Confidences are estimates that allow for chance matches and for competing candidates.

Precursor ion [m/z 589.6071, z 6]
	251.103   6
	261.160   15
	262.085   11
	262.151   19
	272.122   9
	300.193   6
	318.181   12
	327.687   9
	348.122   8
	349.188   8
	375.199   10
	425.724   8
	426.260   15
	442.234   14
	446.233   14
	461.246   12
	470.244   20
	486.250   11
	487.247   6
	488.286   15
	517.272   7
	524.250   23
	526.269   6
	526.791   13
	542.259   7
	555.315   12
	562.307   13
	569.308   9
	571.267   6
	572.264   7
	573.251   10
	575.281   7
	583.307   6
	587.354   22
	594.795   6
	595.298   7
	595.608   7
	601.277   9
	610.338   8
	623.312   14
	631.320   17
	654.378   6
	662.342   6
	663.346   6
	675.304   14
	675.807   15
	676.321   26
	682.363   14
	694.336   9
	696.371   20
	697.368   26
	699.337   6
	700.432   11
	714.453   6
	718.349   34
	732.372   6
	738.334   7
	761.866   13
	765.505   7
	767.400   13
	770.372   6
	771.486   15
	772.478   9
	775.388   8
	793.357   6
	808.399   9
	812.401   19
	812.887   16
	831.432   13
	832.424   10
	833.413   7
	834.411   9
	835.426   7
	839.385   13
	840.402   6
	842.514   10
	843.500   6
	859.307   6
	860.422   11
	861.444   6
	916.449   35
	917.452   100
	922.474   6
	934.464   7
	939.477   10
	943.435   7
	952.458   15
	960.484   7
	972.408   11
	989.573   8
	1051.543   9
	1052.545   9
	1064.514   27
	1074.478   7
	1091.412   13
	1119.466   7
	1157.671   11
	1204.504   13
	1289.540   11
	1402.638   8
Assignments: y3 +MAK at 349.19; y4 +H at 486.25; y5 +D at 601.28; y6 +H at 738.33; y7 +T at 839.39; y8 +I at 952.46; y9 +V at 1051.54; y9 2+ at 526.27; y10 2+ +H at 594.80; y11 2+ +Y at 676.32; y13 2+ +GN at 761.87; y14 2+ +T at 812.40; b3 +VVT at 300.19; b12 at 1289.54; b13 +I at 1402.64; y8-H2O at 934.46; y9-H2O 2+ at 517.27; y10 2+ isotope at 595.30; y9 isotope at 1052.55
ID: VVTMDYAAEHGDIFVTC[Carbamidomethyl]TGNYHVITHDHMAK, probability 0.90
Mods: carbamidomethylation on C17; Molecular formula: C154H230N42O48S3; Calculated mass: 3531.6010 Da; Error: -0.6 ppm; Share of listed intensity explained: 17%; Cleavages seen: 14 of 30; Source protein: Adenosylhomocysteinase (ahcY, Q1LS20); Precursor neutral mass: 3531.599 Da

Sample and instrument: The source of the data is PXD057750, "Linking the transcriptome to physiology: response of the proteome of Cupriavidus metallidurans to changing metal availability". Organism of origin: Cupriavidus metallidurans CH34. Sample details: medium: Tris-buffered mineral salt medium with sodium gluconate. Proteins were subjected to digestion with trypsin. Tandem mass spectra were obtained on Orbitrap Exploris 480 by means of HCD fragmentation.